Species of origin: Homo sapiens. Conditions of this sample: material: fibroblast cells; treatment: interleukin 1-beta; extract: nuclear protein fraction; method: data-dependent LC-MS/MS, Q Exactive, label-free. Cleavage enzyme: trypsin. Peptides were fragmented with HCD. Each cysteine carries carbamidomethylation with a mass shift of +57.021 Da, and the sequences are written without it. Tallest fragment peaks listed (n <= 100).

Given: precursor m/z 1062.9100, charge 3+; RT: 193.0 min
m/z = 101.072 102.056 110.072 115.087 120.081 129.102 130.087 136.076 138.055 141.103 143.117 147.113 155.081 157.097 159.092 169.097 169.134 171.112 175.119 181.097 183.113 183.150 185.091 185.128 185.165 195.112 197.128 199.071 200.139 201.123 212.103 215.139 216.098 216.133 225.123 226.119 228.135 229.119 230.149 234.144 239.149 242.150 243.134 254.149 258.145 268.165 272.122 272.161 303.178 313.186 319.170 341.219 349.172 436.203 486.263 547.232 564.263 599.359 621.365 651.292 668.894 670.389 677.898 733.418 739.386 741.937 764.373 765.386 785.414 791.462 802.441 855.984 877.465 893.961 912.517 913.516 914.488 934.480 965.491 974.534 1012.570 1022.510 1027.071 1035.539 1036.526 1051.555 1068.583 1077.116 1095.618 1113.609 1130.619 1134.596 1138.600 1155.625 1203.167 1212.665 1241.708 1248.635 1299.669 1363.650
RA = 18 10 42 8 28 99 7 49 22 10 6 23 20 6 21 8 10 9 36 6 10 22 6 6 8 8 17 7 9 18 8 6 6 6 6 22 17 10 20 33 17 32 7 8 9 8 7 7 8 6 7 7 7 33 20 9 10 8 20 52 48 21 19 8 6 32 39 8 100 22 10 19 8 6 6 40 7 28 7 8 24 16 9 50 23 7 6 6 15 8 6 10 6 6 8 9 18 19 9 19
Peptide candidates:
1) VRTELADKVTKLQVELDNVTGLLSQSDSK (firm)
Modified residues: none | Theoretical neutral mass: 3185.7143 Da | Mass error: -1.9 ppm | Precursor neutral mass: 3185.708 Da | Order not fixed by the main ion series: V1-E4
Fragment matches:
101.072 → Imm-Q
102.056 → Imm-E
120.081 → b2-NH3^2
129.102 → y1-H2O
130.087 → y1-NH3
143.117 → GL-CO internal
147.113 → y1
171.112 → GL internal
183.113 → VT-H2O internal
185.128 → LA internal
200.139 → QV-CO internal
201.123 → VT internal
215.139 → EL-CO internal
216.098 → SQ internal
216.133 → y2-H2O
225.123 → EL-H2O internal
228.135 → QV internal
229.119 → VE internal
230.149 → TK internal
234.144 → y2
239.149 → b2-NH3
242.150 → LQ internal
243.134 → EL internal
254.149 → TGL-H2O internal
258.145 → VTG internal
272.161 → TGL internal
341.219 → LQV internal
349.172 → y3
436.203 → y4
486.263 → b4
547.232 → y5-NH3
564.263 → y5
599.359 → b5
621.365 → b11^2
651.292 → y6
668.894 → b12-H2O^2
670.389 → b6
677.898 → b12^2
733.418 → b13-NH3^2
741.937 → b13^2
764.373 → y7
785.414 → b7
791.462 → b14^2
855.984 → b15^2
877.465 → y8
912.517 → b16^2
913.516 → b8
934.480 → y9
1012.570 → b9
1027.071 → b18^2
1035.539 → y10
1095.618 → b10-H2O
1113.609 → b10
1134.596 → y11
1155.625 → b21^2
1203.167 → b22-H2O^2
1241.708 → b11
1248.635 → y12
1363.650 → y13